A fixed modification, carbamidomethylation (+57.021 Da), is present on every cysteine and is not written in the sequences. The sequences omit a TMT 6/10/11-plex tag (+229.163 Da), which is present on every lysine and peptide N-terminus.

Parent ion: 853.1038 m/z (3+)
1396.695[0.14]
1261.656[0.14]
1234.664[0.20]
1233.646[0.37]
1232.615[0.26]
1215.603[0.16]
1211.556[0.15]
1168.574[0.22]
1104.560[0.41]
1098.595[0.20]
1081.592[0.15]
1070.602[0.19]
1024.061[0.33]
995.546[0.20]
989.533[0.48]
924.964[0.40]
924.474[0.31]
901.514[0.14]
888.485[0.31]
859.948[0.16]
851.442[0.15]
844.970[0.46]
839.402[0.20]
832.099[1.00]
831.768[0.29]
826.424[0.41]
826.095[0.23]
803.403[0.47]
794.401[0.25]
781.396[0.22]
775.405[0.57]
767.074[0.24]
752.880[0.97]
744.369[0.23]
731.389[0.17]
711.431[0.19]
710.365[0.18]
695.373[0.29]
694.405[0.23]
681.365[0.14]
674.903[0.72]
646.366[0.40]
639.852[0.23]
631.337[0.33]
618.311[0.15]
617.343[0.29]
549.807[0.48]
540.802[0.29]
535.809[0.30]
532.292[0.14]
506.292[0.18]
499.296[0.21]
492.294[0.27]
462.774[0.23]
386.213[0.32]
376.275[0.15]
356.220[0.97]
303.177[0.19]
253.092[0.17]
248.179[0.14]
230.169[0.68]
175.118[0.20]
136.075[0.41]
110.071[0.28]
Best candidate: LRPDVNSSYQDTLEFLM(ox)AGR
Match confidence: 99%
Chemical formula: C108[13C]4H178N29[15N]O36S; Calculated mass: 2556.2845 Da; Mass error: +2.0 ppm; Share of listed intensity explained: 59%; Cleavages seen: 12 of 19; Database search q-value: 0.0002; Organism: Mus musculus; Precursor neutral mass: 2556.290 Da; Order taken from the database: L1-D4, V5-N6, F15-M17, A18-G19
Annotated peaks:
y1 175.118
y3 303.177
y6 710.365
y7 839.402
y10 1168.574
b4 711.431
b4++ 356.220
b6++ 462.774
b7++ 506.292
b8 1098.595
b8++ 549.807
b9 1261.656
b9++ 631.337
b10++ 695.373
b11++ 752.880
b12++ 803.403
b13++ 859.948
b14++ 924.474
y4-CH4SO 386.213
y5-CH4SO 499.296
y6-CH4SO 646.366
y7-CH4SO 775.405
y8-CH4SO 888.485
y9-CH4SO 989.533
y10-CH4SO 1104.560
y11-CH4SO 1232.615
b4-NH3 694.405
b8-NH3 1081.592
b8-H2O++ 540.802
b11-NH3++ 744.369
b12-H2O++ 794.401
b13-NH3++ 851.442
precursor-CH4SO+++ 831.768
Y immonium 136.075
tag ion 230.169

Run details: Species listed for the study: Homo sapiens and Mus musculus. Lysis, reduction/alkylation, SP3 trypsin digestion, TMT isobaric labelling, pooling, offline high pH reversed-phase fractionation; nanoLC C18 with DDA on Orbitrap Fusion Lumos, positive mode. The proteins underwent trypsin digestion. Peptides were fragmented with HCD.